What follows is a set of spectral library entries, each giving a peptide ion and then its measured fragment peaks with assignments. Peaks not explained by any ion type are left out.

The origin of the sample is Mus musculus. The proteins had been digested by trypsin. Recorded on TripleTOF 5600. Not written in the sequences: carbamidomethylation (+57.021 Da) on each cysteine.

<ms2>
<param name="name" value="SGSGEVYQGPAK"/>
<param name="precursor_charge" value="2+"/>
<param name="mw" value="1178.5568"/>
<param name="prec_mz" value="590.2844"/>
<productMz>145.064 214.079 232.096 315.198 372.226 418.151 483.257 500.283 509.254 517.232 581.286 662.290 663.349 680.281 762.412 790.339 808.341 891.472 948.497 1035.512</productMz>
<int>7.7 10.4 13.6 15.7 55.0 9.8 9.9 35.3 7.9 37.8 17.5 8.0 100.0 5.9 82.3 4.0 14.5 25.4 56.5 24.3</int>
<ann>"b2" "b3-H2O" "b3" "y3" "y4" "b5" "y5-NH3" "y5" "y10-H2O++" "b6" "parent-H2O++" "b7-H2O" "y6" "b7" "y7" "b8-H2O" "b8" "y8" "y9" "y10"</ann>
</ms2>
Est. probability: 0.99